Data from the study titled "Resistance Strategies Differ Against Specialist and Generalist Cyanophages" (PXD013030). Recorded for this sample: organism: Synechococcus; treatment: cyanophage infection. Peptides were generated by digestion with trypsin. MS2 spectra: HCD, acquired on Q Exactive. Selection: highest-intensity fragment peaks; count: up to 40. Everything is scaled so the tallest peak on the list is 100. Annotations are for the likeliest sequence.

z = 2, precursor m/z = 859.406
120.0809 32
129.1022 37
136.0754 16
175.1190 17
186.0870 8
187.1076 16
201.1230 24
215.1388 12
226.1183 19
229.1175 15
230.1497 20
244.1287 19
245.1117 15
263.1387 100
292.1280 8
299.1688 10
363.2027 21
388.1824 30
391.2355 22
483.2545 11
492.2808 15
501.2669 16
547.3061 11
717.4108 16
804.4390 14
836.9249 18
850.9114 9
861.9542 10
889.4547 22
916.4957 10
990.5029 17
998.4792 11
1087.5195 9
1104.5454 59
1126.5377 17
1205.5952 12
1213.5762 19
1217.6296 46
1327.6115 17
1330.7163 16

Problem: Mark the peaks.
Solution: {"y2 +PF": 263.1387, "y3 +K": 391.2355, "y4 +T": 492.2808, "y8": 998.4792, "y10 +GA": 1126.5377, "y11 +S": 1213.5762, "y12 +N": 1327.6115, "b2 +VS": 187.1076, "b3 +G": 244.1287, "b3-H2O": 226.1183, "internal-SGF": 292.1280, "immonium F": 120.0809, "immonium Y": 136.0754}

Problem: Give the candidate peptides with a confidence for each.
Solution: VSGFNSGADDYLTKPF 99%

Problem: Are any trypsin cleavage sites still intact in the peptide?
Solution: Zero.